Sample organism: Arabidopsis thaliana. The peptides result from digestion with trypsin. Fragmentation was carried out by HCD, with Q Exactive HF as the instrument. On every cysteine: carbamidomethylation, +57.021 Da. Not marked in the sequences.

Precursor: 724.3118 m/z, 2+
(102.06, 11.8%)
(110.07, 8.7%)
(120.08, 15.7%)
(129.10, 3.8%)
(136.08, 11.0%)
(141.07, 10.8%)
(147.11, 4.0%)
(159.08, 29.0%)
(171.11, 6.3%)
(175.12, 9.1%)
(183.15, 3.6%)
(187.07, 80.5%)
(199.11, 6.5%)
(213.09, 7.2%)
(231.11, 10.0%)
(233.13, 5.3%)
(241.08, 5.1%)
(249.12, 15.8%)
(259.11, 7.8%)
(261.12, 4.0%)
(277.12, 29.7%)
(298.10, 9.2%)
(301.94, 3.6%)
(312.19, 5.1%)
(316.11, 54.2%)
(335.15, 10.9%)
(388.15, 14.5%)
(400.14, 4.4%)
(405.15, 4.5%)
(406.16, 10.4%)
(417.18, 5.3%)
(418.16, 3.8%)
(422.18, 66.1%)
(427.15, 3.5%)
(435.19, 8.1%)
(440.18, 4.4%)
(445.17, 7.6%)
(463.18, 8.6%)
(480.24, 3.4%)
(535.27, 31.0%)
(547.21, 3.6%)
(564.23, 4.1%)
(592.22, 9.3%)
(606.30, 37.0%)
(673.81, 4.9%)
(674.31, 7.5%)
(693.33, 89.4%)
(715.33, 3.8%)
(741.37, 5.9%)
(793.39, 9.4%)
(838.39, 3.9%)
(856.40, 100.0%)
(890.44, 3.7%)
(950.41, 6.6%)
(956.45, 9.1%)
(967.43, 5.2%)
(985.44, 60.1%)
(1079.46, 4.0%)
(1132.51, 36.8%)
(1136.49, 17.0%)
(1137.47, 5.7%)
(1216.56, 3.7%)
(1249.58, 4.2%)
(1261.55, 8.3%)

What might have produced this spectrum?
GEEFEYSAISCR
Est. probability: 0.99

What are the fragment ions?
856.40 y7
693.33 y6
187.07 b2
422.18 y3
985.44 y8
316.11 b3
606.30 y5
1132.51 y9
535.27 y4
277.12 int(EF)
159.08 a2
249.12 int(EF-CO)
120.08 imm. F
388.15 int(EEF-H2O)
102.06 imm. E
136.08 imm. Y
335.15 y2
406.16 int(EEF)
592.22 b5
298.10 b3-H2O
175.12 y1
463.18 b4
1261.55 y10
435.19 a4
259.11 int(EF-H2O)
967.43 y8-H2O
405.15 y3-NH3
440.18 int(FEY)
564.23 a5
838.39 y7-H2O
Probably co-isolated: HNDKFVPDPYYGGAQGFEK/3 at m/z 723.67, with y1 147.11, y4 480.24, b6 741.37, y8 793.39, y9 956.45, y11 1216.56